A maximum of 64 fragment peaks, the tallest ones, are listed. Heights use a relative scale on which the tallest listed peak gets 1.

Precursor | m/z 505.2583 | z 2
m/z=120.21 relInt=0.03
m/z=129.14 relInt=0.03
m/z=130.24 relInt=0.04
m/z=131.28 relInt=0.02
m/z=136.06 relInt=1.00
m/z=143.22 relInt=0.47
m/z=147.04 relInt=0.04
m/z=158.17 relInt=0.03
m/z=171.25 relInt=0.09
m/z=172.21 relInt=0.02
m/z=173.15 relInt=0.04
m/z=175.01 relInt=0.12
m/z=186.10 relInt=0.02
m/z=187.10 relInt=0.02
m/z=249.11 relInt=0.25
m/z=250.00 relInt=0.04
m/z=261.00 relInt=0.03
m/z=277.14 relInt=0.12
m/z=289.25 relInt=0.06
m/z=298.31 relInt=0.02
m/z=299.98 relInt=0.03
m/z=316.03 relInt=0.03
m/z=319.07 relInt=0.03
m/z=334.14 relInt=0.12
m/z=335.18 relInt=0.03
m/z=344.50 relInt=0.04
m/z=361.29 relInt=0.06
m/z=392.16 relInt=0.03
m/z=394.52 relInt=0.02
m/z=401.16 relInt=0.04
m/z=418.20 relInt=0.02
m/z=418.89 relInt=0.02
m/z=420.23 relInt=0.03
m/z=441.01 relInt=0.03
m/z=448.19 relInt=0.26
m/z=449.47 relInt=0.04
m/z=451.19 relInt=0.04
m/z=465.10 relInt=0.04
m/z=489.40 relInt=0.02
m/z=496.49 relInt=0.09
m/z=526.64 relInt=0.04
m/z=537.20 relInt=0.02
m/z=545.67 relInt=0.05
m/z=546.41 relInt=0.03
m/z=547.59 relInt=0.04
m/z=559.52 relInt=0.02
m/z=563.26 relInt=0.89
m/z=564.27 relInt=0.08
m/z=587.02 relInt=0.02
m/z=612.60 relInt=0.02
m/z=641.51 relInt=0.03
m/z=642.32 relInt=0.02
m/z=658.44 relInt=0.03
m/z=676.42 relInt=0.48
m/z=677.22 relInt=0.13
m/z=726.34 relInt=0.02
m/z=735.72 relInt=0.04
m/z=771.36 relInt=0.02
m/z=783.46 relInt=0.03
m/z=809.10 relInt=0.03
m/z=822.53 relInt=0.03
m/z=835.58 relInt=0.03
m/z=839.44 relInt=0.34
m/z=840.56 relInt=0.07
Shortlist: {"GLYLDSWR": "near certain"}
Chemical formula: C47H68N12O13
Calculated monoisotopic mass: 1008.5029 Da
Matched intensity: 68%
Bond coverage: 6 of 7
Measured neutral mass: 1008.502 Da
Assigned peaks: 175.01 y(1), 361.29 y(2), 448.19 y(3), 563.26 y(4), 676.42 y(5), 839.44 y(6), 171.25 b(2), 334.14 b(3), 158.17 y(1)-NH3, 658.44 y(5)-H2O, 143.22 a(2), 496.49 precursor-H2O++, 136.06 imm. Y, 564.27 y(4) isotope, 840.56 y(6) isotope

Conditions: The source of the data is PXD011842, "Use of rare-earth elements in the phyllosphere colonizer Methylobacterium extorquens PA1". organism=Methylorubrum extorquens PA1. Recorded for this sample: strain: PA1; material: bacterial cells. The peptides come from proteins digested with trypsin. Fragmentation was carried out by HCD, with Orbitrap Fusion as the instrument. Expect fragment mass errors of up to 0.5 m/z.